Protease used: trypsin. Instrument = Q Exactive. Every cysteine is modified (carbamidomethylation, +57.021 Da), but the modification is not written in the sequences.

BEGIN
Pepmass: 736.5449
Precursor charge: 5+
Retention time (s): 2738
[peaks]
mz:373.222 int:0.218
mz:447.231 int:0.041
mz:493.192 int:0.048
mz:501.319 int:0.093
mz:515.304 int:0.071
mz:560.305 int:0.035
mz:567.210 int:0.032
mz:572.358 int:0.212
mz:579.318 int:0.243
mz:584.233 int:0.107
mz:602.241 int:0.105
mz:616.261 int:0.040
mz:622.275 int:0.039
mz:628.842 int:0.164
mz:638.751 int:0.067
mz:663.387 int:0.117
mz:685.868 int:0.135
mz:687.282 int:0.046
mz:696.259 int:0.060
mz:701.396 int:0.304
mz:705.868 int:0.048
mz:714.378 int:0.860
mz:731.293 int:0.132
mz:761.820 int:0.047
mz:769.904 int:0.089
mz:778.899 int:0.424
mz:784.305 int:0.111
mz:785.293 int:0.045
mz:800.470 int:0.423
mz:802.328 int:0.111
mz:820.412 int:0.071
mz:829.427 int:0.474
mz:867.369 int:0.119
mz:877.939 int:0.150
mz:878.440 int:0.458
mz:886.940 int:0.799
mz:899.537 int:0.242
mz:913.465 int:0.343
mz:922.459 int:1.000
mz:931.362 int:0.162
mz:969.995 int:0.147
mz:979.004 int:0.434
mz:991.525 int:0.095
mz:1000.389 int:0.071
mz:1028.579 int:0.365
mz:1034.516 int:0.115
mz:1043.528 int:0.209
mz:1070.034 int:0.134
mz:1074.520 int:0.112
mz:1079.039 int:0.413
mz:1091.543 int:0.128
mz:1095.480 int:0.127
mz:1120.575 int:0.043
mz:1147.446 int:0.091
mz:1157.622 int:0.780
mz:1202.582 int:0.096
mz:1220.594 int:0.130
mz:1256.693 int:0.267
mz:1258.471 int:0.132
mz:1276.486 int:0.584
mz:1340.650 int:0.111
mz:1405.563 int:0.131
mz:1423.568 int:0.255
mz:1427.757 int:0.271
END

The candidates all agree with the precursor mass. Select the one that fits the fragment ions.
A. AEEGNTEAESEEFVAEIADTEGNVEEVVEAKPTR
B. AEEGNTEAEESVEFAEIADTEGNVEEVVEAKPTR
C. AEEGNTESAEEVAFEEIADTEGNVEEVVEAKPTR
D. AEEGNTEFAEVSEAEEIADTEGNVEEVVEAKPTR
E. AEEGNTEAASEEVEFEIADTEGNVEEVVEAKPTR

Option A: AEEGNTEAESEEFVAEIADTEGNVEEVVEAKPTR. b and y ions matched to peaks: 28 for A, 26 for B, 23 for C, 22 for D and 23 for E.

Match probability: 0.99
Fragment annotation: y17++ at 922.46 | y13++ at 714.38 | y16++ at 886.94 | y10 at 1157.62 | b12 at 1276.49 | y15++ at 829.43 | y16-NH3++ at 878.44 | y18++ at 979.00 | y14++ at 778.90 | y7 at 800.47 | y20++ at 1079.04 | y9 at 1028.58 | y17-H2O++ at 913.47 | y6 at 701.40 | y13 at 1427.76 | y11 at 1256.69 | b13 at 1423.57 | y10++ at 579.32 | y8 at 899.54 | y3 at 373.22 | y5 at 572.36 | y19++ at 1043.53 | y11++ at 628.84 | b9 at 931.36 | y16-H2O++ at 877.94 | y18-H2O++ at 970.00 | y12++ at 685.87 | y20-H2O++ at 1070.03 | b12-H2O at 1258.47 | b7 at 731.29 | b13-H2O at 1405.56 | y19-H2O++ at 1034.52 | b8 at 802.33 | b8-H2O at 784.31 | b6-H2O at 584.23 | b6 at 602.24 | y4 at 501.32 | b11 at 1147.45 | y14-H2O++ at 769.90 | b10-H2O at 1000.39 | y15-H2O++ at 820.41 | internal-SEEF at 493.19 | y13-NH3++ at 705.87 | b8-NH3 at 785.29